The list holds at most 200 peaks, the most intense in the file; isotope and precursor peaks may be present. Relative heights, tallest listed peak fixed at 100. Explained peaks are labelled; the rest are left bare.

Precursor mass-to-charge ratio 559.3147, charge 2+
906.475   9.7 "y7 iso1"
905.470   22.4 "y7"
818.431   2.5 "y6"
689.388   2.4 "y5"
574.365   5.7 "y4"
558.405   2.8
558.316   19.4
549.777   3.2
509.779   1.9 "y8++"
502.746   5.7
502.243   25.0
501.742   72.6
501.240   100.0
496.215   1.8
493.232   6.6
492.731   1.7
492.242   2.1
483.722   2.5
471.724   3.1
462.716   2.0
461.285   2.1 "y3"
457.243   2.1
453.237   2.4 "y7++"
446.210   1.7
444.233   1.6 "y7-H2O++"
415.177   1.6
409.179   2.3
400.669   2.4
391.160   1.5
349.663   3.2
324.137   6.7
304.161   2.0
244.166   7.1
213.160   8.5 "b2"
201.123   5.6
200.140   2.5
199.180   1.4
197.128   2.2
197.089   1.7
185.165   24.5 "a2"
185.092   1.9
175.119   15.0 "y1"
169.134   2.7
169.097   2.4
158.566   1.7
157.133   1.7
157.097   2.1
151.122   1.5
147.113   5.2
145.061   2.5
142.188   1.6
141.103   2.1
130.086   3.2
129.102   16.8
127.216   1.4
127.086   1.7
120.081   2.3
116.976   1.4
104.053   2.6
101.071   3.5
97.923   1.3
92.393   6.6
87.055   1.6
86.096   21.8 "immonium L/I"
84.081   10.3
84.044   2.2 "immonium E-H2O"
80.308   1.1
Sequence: VLSEDIK(cam)TR - 75%; alternatively something else - 25%
Measured neutral mass: 1116.615 Da

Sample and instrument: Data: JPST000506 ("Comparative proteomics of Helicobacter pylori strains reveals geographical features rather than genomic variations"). Experimental condition: organism: Helicobacter pylori. The peptides result from digestion with trypsin.